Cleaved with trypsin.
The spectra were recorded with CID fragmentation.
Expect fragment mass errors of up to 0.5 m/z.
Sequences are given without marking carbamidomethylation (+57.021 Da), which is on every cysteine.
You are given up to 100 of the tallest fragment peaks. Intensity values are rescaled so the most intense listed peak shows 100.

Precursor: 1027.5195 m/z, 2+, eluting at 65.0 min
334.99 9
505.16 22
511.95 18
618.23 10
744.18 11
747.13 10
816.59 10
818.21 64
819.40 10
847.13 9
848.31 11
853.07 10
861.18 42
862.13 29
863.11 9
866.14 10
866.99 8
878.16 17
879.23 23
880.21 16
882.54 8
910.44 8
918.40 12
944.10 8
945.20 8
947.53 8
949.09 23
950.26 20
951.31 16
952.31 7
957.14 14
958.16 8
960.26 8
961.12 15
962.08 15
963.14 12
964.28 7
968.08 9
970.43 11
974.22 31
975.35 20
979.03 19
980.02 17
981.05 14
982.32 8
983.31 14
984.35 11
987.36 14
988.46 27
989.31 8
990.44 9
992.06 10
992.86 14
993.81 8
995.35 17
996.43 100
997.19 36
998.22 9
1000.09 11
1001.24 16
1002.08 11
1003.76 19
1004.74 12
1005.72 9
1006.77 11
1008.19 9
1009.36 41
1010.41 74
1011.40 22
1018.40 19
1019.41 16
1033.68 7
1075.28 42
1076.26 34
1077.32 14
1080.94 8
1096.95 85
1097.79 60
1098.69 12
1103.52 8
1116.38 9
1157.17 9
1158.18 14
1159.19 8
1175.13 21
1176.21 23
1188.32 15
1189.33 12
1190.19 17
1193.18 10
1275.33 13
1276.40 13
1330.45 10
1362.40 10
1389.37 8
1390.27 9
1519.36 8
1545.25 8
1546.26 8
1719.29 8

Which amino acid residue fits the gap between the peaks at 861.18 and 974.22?
The distance between the peaks is 113.04, which fits the residue mass of leucine or isoleucine (L/I), 113.08.

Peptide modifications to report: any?
No modification to report.

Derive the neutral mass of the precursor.
The neutral mass is 2053.024 Da, from (m/z − 1.00728) × 2.

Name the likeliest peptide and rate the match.
* AFSTEENSLTLNELGLTSK (0.99)

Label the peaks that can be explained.
y3 = 334.99 | y5 = 505.16 | y6 = 618.23 | y7 = 747.13 | y8 = 861.18 | y9 = 974.22 | y10 = 1075.28 | y11 = 1188.32 | y12 = 1275.33 | y13 = 1389.37 | y17++ = 918.40 | b8 = 866.14 | b9 = 979.03 | b11 = 1193.18 | b9-H2O = 961.12 | b11-NH3 = 1176.21 | p-H2O++ = 1018.40 | y8 iso1 = 862.13 | y9 iso1 = 975.35 | y10 iso1 = 1076.26 | y11 iso1 = 1189.33 | y12 iso1 = 1276.40

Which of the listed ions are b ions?
b8, b9 and b11.

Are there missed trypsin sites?
No, none.

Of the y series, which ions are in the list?
y3, y5, y6, y7, y8, y9, y10, y11, y12, y13 and y17.